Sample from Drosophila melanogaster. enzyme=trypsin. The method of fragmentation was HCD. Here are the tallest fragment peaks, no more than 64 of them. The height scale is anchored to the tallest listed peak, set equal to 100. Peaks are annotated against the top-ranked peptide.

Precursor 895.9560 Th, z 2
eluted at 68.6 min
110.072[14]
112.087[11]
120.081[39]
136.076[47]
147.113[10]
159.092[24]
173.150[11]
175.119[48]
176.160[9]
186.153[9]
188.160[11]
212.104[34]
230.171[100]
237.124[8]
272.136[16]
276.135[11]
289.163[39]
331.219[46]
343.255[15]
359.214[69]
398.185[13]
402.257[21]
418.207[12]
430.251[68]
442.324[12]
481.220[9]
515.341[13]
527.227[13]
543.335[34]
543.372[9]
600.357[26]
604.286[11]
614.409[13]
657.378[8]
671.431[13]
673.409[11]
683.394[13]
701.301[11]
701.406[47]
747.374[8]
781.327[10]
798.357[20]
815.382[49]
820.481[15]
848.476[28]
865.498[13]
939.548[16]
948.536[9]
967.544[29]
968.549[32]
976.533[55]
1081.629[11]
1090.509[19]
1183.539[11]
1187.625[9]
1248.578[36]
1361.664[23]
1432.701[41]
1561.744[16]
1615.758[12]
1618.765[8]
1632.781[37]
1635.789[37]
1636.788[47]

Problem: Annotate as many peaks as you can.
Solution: 175.119 = y1 +R, 289.163 = y2 +N, 418.207 = y3 +E, 604.286 = y4 +W, 815.382 = y6 +PN, 1090.509 = y8 +FQ, 1248.578 = y10 +GT, 1361.664 = y11 +L, 1432.701 = y12 +A, 359.214 = b1 +[TMT6plex]-E, 430.251 = b2 +A, 543.335 = b3 +L, 600.357 = b4 +G, 701.406 = b5 +T, 848.476 = b6 +F, 976.533 = b7 +Q, 1187.625 = b9 +PN, 272.136 = y2-NH3, 701.301 = y5-NH3, 798.357 = y6-NH3, 683.394 = b5-H2O, 331.219 = a1, 402.257 = a2, 515.341 = a3, 673.409 = a5, 820.481 = a6, 948.536 = a7, 212.104 = internal PN, 276.135 = internal FQ, 398.185 = internal PNW, 527.227 = internal PNWE, 112.087 = imm. R-NH3, 120.081 = imm. F, 159.092 = imm. W, 230.171 = tag ion

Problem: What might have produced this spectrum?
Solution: [TMT6plex]-EALGTFQPNWENR
Conf.: 0.99